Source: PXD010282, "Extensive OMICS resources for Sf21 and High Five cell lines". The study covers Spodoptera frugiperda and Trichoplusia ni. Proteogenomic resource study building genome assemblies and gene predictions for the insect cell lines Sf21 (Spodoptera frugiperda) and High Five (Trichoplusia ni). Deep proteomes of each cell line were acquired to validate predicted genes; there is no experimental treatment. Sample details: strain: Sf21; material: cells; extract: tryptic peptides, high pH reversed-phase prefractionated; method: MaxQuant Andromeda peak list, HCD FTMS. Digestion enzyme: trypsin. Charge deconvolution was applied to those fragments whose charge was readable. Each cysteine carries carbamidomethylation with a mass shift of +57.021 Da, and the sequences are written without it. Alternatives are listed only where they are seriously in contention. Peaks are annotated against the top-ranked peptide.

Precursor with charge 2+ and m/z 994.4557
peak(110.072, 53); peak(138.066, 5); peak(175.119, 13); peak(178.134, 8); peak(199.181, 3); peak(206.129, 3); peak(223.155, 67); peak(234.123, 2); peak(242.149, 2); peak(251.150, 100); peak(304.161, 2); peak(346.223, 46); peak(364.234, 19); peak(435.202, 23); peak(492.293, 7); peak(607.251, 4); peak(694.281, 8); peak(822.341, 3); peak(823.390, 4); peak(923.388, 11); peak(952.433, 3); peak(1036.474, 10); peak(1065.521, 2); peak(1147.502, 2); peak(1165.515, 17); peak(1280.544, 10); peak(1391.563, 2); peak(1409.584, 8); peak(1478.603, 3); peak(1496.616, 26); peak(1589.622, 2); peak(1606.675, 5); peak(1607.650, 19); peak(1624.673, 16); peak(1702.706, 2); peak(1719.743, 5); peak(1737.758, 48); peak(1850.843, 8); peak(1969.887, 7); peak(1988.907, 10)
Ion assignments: y1 +R 175.119, y2 +E 304.161, y3 +M 435.202, y5 +GD 607.251, y6 +S 694.281, y7 +Q 822.341, y8 +T 923.388, y9 +L 1036.474, y10 +E 1165.515, y11 +D 1280.544, y12 +E 1409.584, y13 +S 1496.616, y14 +Q 1624.673, y15 +I 1737.758, y16 +L 1850.843, b2 +HL 251.150, b3 +I 364.234, b4 +Q 492.293, b7 +SED 823.390, b8 +E 952.433, b9 +L 1065.521, y10-H2O 1147.502, y12-H2O 1391.563, y13-H2O 1478.603, y14-H2O 1606.675, y14-NH3 1607.650, y15-H2O 1719.743, b3-H2O 346.223, a2 223.155, int. IQ 242.149, immonium H 110.072
ID: HLIQSEDELTQSGDMER
Confidence: near certain
Elemental formula: C80H130N24O33S
Mass error: +0.8 ppm
Matched intensity: 93%
Bond coverage: 15 of 16
Measured neutral mass: 1986.897 Da
Order taken from the database: G13-D14